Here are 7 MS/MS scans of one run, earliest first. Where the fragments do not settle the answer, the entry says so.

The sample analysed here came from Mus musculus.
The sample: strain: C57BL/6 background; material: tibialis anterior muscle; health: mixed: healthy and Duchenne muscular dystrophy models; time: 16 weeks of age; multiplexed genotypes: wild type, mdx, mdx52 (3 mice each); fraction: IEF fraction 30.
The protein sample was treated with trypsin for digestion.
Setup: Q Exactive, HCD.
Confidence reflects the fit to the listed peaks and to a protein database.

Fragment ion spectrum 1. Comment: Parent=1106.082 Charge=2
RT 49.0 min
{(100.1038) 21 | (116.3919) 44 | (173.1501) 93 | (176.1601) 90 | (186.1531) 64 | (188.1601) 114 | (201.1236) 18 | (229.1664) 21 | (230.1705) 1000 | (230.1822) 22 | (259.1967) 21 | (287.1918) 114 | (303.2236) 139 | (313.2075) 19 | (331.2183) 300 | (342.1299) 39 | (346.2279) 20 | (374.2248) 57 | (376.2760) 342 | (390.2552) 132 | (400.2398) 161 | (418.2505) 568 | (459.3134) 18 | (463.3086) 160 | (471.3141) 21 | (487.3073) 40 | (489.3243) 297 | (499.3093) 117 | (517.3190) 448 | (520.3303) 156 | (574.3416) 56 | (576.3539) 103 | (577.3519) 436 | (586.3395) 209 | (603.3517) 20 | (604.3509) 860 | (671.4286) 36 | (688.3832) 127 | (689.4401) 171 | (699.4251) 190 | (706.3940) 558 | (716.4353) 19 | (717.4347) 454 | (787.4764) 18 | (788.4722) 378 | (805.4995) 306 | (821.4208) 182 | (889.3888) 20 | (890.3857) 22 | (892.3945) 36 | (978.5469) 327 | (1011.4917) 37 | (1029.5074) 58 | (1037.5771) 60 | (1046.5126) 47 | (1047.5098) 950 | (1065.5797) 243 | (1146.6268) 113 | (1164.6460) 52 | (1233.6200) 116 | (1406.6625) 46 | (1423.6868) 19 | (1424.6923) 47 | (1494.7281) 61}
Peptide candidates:
#1 [TMT6plex]-TSVSLAW[Trp->Kynurenin]SVPEDEGGSK[TMT6plex] (90%)
Elemental formula: C90[13C]8H157N21[15N]2O34
Calculated mass: 2210.1472 Da
Protein match: Titin (Ttn, A2ASS6)
Position in protein: 31836-31852
Order taken from the database: P10-E11
Fragment assignments: 201.1236 int(SL) | 230.1705 whole tag | 303.2236 a1 | 331.2183 b1 | 342.1299 int(PED) | 376.2760 y1 | 390.2552 a2 | 400.2398 b2-H2O | 418.2505 b2 | 463.3086 y2 | 489.3243 a3 | 499.3093 b3-H2O | 517.3190 b3 | 520.3303 y3 | 576.3539 a4 | 577.3519 y4 | 586.3395 b4-H2O | 604.3509 b4 | 688.3832 y5-H2O | 689.4401 a5 | 699.4251 b5-H2O | 706.3940 y5 | 717.4347 b5 | 788.4722 b6 | 821.4208 y6 | 978.5469 b7 | 1029.5074 y8-H2O | 1037.5771 a8 | 1047.5098 y8 | 1065.5797 b8 | 1146.6268 b9-H2O | 1164.6460 b9 | 1233.6200 y10 | 1406.6625 y11-NH3 | 1423.6868 y11 | 1494.7281 y12

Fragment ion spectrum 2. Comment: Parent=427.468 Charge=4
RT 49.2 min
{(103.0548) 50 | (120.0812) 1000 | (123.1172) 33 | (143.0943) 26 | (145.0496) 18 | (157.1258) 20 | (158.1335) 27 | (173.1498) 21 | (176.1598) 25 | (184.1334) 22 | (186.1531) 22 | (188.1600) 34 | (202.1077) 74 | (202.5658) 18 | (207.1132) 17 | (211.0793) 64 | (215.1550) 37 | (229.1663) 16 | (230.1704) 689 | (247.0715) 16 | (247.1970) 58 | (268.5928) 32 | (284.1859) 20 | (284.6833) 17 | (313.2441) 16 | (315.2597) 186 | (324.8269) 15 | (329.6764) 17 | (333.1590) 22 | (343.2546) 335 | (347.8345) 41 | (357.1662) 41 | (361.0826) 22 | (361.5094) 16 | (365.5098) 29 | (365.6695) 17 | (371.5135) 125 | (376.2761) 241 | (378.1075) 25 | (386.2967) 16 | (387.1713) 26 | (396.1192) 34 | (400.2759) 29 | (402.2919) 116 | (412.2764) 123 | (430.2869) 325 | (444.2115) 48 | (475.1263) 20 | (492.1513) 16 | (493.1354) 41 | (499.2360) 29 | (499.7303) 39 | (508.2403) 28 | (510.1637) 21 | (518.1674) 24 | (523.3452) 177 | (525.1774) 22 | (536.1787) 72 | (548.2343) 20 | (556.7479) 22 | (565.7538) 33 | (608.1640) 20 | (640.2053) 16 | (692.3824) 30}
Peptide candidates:
#1 [TMT6plex]-LSFDQPNDFK[TMT6plex] plus a calcium ion in place of two protons (+37.947 Da), site not determined (90%)
Protein match: Basement membrane-specific heparan sulfate proteoglycan core protein (Hspg2, Q05793)
Position in protein: 542-551
Fragment assignments: 120.0812 imm. F | 230.1704 whole tag | 315.2597 a1 | 343.2546 b1 | 376.2761 y1 | 387.1713 y4-NH3^2 | 402.2919 a2 | 412.2764 b2-H2O | 430.2869 b2 | 444.2115 y5^2 | 493.1354 int(QPND[Cation:Ca]) | 499.2360 y6-H2O^2 | 499.7303 y6-NH3^2 | 508.2403 y6^2 | 523.3452 y2 | 556.7479 y7-H2O^2 | 565.7538 y7^2 | 692.3824 b4

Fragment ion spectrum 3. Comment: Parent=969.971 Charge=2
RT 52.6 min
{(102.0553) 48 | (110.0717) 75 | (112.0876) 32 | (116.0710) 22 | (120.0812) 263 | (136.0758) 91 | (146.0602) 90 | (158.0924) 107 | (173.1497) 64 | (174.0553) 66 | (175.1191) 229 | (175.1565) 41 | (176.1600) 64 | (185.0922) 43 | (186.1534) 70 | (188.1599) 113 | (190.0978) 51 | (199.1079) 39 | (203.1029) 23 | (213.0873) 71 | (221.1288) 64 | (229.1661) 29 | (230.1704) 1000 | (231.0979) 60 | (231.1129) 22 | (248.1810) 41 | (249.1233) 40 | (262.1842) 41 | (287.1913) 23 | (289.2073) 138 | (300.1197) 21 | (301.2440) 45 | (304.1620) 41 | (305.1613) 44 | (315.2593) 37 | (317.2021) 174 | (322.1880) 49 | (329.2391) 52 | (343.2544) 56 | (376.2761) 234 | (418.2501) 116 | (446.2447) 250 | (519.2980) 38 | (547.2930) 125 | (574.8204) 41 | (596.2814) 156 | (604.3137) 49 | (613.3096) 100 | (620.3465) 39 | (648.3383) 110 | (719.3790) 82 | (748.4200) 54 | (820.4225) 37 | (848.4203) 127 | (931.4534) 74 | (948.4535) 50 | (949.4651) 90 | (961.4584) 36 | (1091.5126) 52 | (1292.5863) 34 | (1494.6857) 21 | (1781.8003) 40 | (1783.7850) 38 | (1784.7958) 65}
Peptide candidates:
#1 [TMT6plex]-SETTAETFTEW[Trp->Kynurenin]TFR (85%)
Elemental formula: C83[13C]4H128N19[15N]O30
Calculated mass: 1937.9210 Da
Protein match: Sodium channel regulatory subunit beta-1 (Scn1b, P97952)
Position in protein: 47-60
Order taken from the database: F8-E10, W11-T12
Fragment assignments: 102.0553 imm. E | 112.0876 imm. R-NH3 | 120.0812 imm. F | 158.0924 y1-NH3 | 175.1191 y1 | 185.0922 int(TT-H2O) | 203.1029 int(TT) | 213.0873 int(ET-H2O) | 221.1288 int(TF-CO) | 230.1704 whole tag | 231.0979 int(ET) | 231.1129 int(TF-H2O) | 249.1233 int(TF) | 289.2073 a1 | 305.1613 y2-NH3 | 317.2021 b1 | 322.1880 y2 | 418.2501 a2 | 446.2447 b2 | 519.2980 a3 | 547.2930 b3 | 596.2814 y4-NH3 | 613.3096 y4 | 620.3465 a4 | 648.3383 b4 | 719.3790 b5 | 820.4225 a6 | 848.4203 b6 | 931.4534 b7-H2O | 949.4651 b7 | 961.4584 precursor-NH3^2 | 1091.5126 y8

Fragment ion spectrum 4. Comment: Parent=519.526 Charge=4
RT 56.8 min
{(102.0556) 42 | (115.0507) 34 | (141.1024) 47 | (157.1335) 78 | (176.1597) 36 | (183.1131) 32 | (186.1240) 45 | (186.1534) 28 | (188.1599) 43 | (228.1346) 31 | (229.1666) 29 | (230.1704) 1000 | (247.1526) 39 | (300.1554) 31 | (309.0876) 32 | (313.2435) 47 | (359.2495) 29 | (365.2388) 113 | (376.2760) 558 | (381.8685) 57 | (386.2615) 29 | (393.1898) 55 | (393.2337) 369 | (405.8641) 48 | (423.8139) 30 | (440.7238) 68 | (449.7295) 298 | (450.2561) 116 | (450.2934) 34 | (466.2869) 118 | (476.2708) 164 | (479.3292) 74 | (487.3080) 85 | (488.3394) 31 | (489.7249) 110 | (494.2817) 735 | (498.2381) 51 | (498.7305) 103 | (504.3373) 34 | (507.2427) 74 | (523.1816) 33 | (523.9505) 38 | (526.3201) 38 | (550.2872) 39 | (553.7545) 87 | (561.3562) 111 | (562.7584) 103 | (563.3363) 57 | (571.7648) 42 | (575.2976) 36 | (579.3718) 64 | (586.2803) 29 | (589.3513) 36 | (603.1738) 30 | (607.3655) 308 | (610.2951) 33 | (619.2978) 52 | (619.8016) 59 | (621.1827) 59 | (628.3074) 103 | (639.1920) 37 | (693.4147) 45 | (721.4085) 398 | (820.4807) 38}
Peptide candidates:
#1 [TMT6plex]-YTLNVLEDLGEGQK[TMT6plex] and a potassium ion in place of a proton (+37.956 Da), position not fixed by the fragments (90%)
Protein match: Plastin-3 (Pls3, Q99K51)
Position in protein: 505-518
Fragment assignments: 102.0556 imm. E | 228.1346 int(LN) | 230.1704 whole tag | 359.2495 y1-NH3 | 365.2388 a1 | 376.2760 y1 | 393.1898 y5^2 | 393.2337 b1 | 440.7238 y6-H2O^2 | 449.7295 y6^2 | 466.2869 a2 | 476.2708 b2-H2O | 487.3080 y2-NH3 | 494.2817 b2 | 498.2381 y7-H2O^2 | 498.7305 y7-NH3^2 | 504.3373 y2 | 507.2427 y7^2 | 561.3562 y3 | 562.7584 y8-H2O^2 | 571.7648 y8^2 | 579.3718 a3 | 589.3513 b3-H2O | 607.3655 b3 | 619.2978 y9-H2O^2 | 619.8016 y9-NH3^2 | 628.3074 y9^2 | 693.4147 a4 | 721.4085 b4 | 820.4807 b5

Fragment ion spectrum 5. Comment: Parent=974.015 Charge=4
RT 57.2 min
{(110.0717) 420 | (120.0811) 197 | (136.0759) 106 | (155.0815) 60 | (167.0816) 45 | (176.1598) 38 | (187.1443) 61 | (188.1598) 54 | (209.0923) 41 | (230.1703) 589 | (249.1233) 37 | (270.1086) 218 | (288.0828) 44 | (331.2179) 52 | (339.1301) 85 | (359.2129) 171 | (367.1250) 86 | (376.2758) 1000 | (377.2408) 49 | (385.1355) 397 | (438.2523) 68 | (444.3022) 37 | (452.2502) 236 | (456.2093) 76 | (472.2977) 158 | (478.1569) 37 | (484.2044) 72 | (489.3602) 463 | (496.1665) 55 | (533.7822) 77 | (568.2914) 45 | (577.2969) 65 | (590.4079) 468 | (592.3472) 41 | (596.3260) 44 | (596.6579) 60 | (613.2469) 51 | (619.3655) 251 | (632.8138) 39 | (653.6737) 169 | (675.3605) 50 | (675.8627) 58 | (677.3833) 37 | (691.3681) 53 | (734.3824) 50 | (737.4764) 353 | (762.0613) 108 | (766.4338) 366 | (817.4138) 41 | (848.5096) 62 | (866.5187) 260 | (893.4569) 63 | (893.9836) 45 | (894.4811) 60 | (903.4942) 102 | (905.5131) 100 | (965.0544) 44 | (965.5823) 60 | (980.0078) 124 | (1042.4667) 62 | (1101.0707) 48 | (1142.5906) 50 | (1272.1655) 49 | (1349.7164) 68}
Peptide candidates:
#1 [TMT6plex]-EIFFHYSEFK[TMT6plex]GDLETLQPGDDVEFTIK[TMT6plex] isolated at M+1 (99%)
Elemental formula: C173[13C]12H274N35[15N]3O53
Calculated mass: 3891.0227 Da
Protein match: Cold shock domain-containing protein E1 (Csde1, Q91W50)
Position in protein: 208-234
Order taken from the database: E8-K10, G11-D12, T15-Q17, P18-D21
Fragment assignments: 110.0717 imm. H | 120.0811 imm. F | 136.0759 imm. Y | 155.0815 int(PG) | 230.1703 whole tag | 249.1233 int(FT) | 270.1086 int(PGD) | 288.0828 int(GDD) | 331.2179 a1 | 359.2129 b1 | 376.2758 y1 | 385.1355 int(PGDD) | 444.3022 a2 | 452.2502 b5^2 | 472.2977 b2 | 484.2044 int(PGDDV) | 489.3602 y2 | 533.7822 b6^2 | 568.2914 b7-H2O^2 | 577.2969 b7^2 | 590.4079 y3 | 596.3260 b10^3 | 596.6579 b10^3+i | 613.2469 int(PGDDVE) | 619.3655 b3 | 632.8138 b8-H2O^2 | 653.6737 b12^3 | 675.3605 y10^2 | 675.8627 y10^2+i | 677.3833 int(FK[TMT6plex]GD) | 691.3681 b13^3 | 734.3824 b14^3 | 737.4764 y4 | 766.4338 b4 | 848.5096 y5-H2O | 866.5187 y5 | 893.9836 b10^2 | 894.4811 b10^2+i | 903.4942 b5 | 965.5823 y6 | 980.0078 b12^2 | 1101.0707 b14^2 | 1142.5906 b15-H2O^2 | 1272.1655 b17^2 | 1349.7164 y10

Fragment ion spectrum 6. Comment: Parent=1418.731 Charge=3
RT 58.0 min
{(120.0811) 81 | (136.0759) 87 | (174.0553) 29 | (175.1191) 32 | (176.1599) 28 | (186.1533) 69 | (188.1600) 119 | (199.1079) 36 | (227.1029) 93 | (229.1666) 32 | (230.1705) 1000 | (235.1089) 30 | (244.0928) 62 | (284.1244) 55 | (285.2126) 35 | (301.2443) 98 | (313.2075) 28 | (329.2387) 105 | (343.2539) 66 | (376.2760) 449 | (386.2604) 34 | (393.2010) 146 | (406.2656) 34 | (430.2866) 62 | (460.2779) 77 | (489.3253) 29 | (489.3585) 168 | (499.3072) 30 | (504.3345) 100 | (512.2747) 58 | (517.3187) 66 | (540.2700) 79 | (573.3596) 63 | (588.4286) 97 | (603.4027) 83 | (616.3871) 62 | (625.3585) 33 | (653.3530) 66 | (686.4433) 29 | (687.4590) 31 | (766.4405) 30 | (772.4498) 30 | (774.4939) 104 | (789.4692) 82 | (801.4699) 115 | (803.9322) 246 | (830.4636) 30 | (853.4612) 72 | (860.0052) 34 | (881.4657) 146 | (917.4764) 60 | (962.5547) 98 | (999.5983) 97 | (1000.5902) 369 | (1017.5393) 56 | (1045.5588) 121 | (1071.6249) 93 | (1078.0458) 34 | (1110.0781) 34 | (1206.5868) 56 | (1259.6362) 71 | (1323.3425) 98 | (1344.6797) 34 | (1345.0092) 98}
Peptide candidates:
#1 [TMT6plex]-M[Dioxidation]FIIDK[TMT6plex]VDGDVC[Carbamidomethyl]SLNEFSITGSTYAPEGEVLK[TMT6plex] (40%)
Fragment assignments: 120.0811 imm. F | 136.0759 imm. Y | 230.1705 whole tag | 284.1244 int(PEG) | 376.2760 y1 | 393.2010 b1 | 489.3585 y2 | 512.2747 a2 | 540.2700 b2 | 588.4286 y3 | 625.3585 a3 | 653.3530 b3 | 766.4405 b4 | 774.4939 y5 | 803.9322 b10-H2O^2 | 853.4612 b11-H2O^2 | 881.4657 b5 | 1000.5902 y7 | 1071.6249 y8

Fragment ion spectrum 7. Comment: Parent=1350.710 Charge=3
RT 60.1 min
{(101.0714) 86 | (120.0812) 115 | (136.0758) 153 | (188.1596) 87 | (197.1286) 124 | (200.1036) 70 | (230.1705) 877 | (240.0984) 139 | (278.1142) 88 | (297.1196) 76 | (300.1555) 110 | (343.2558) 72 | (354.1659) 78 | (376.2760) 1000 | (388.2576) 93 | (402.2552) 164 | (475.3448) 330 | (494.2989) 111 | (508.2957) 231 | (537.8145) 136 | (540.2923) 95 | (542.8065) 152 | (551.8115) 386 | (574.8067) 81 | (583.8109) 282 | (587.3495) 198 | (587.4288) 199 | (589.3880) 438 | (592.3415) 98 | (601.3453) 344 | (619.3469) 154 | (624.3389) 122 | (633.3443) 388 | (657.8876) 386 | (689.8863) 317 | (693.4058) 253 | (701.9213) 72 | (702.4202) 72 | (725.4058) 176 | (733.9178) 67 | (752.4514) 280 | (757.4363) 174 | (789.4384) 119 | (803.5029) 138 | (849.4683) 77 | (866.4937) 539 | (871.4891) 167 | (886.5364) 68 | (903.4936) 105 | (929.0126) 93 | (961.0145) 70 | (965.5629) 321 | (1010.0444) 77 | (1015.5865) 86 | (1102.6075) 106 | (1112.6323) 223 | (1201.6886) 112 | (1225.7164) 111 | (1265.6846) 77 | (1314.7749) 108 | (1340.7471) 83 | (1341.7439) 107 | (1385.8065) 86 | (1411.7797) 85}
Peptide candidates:
#1 [TMT6plex]-K[TMT6plex]SEM[Oxidation]ESVLAQLDNYGQQELADLFVNYNVK[TMT6plex] isolated at M+1 (55%)
#2 [TMT6plex]-K[TMT6plex]SEM[Oxidation]ESVLAQLDN[Deamidated]YGQQELADLFVNYNVK[TMT6plex] (35%)
Protein match: Glycine--tRNA ligase (Gars1, Q9CZD3)
Position in protein: 226-254
Fragment assignments for the first candidate: 101.0714 imm. Q | 120.0812 imm. F | 136.0758 imm. Y | 200.1036 int(AQ) | 230.1705 whole tag | 278.1142 int(NY) | 300.1555 int(LAD) | 376.2760 y1 | 402.2552 b3^2 | 475.3448 y2 | 540.2923 b5^2 | 574.8067 b6-H2O^2 | 583.8109 b6^2 | 587.4288 b1 | 589.3880 y3 | 624.3389 b7-H2O^2 | 633.3443 b7^2 | 689.8863 b8^2 | 725.4058 b9^2 | 752.4514 y4 | 789.4384 b10^2 | 803.5029 b3 | 849.4683 y5-NH3 | 866.4937 y5 | 886.5364 b4-CH4SO | 903.4936 b12^2 | 965.5629 y6 | 1015.5865 b5-CH4SO | 1112.6323 y7 | 1201.6886 b7-CH4SO | 1225.7164 y8 | 1265.6846 b7 | 1314.7749 b8-CH4SO | 1340.7471 y9 | 1341.7439 y9+i | 1385.8065 b9-CH4SO | 1411.7797 y10